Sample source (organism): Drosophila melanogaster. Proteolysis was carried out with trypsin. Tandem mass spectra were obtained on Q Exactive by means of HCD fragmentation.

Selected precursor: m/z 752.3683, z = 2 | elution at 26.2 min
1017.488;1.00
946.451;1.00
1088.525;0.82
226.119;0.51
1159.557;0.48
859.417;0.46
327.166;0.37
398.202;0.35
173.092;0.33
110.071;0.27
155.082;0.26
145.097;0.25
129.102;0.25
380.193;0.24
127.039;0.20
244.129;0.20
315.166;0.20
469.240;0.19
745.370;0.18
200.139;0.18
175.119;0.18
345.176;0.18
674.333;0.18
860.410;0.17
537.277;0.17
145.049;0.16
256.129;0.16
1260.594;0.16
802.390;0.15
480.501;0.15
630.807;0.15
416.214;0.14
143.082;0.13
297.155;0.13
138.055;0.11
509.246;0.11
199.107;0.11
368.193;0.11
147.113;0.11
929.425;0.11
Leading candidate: ATATAAASGGAHSFAGR
Match confidence: secure, 99%
Other possibilities: none
PTMs: none
Backbone bonds with an ion: 12 of 16
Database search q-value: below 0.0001
Order not fixed by the main ion series: A1-T2, S13-G16
Explained peaks:
H immonium: 110.071
int. AA: 143.082
a2: 145.097
b2-H2O: 155.082
b2: 173.092
y1: 175.119
b3-H2O: 226.119
b3: 244.129
int. ATAA: 315.166
b4-H2O: 327.166
b4: 345.176
b5-H2O: 398.202
b5: 416.214
b6-H2O: 469.240
y11 2+: 509.246
y5: 537.277
y14 2+: 630.807
y6: 674.333
y7: 745.370
y8: 802.390
y9: 859.417
y10-NH3: 929.425
y10: 946.451
y11: 1017.488
y12: 1088.525
y13: 1159.557
y14: 1260.594